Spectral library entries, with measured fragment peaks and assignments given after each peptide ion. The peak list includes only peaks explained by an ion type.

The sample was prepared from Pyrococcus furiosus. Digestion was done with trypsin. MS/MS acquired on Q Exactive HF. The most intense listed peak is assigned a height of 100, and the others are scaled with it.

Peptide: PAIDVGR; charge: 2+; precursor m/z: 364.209
141.102 (85.9%) <a2>; 158.093 (11.3%) <y1-NH3>; 169.097 (52.9%) <b2>;
175.119 (33.8%) <y1>; 331.209 (100.0%) <y3>; 446.235 (30.8%) <y4>;
559.320 (61.1%) <y5>; 630.356 (82.7%) <y6>
Assignment confidence: confident